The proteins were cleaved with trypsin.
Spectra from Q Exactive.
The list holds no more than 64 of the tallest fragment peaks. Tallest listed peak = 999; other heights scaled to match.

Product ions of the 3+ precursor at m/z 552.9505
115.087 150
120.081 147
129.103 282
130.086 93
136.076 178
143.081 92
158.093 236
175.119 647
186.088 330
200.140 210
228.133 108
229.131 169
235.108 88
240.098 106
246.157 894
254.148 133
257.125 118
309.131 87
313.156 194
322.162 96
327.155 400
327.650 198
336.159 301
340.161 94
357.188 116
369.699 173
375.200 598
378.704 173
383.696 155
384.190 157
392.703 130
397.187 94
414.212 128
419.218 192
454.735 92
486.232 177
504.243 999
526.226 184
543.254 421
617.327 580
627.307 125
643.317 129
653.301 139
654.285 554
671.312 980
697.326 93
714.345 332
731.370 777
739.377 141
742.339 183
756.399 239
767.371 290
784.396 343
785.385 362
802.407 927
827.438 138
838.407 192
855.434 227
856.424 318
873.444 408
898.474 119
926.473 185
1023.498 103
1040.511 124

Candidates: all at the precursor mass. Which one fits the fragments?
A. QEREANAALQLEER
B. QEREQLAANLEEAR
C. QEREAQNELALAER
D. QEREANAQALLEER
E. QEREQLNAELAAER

The answer is B, QEREQLAANLEEAR.

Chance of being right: 0.99
Matched peaks:
mz,ion
115.087,int(AA-CO)
143.081,int(AA)
158.093,y1-NH3
175.119,y1
186.088,int(AN)
200.140,int(NL-CO)
228.133,int(NL)
229.131,y2-NH3
240.098,b2-H2O
246.157,y2
257.125,int(AAN)
327.155,b5-H2O²⁺
327.650,b5-NH3²⁺
336.159,b5²⁺
357.188,y3-H2O
375.200,y3
383.696,b6-H2O²⁺
384.190,b6-NH3²⁺
392.703,b6²⁺
397.187,b3-NH3
414.212,b3
419.218,b7-H2O²⁺
454.735,b8-H2O²⁺
486.232,y4-H2O
504.243,y4
526.226,b4-NH3
543.254,b4
617.327,y5
643.317,a5
653.301,b5-H2O
654.285,b5-NH3
671.312,b5
714.345,y6-NH3
731.370,y6
756.399,a6
767.371,b6-NH3
784.396,b6
785.385,y7-NH3
802.407,y7
827.438,a7
838.407,b7-NH3
855.434,b7
856.424,y8-NH3
873.444,y8
898.474,a8
926.473,b8
1040.511,b9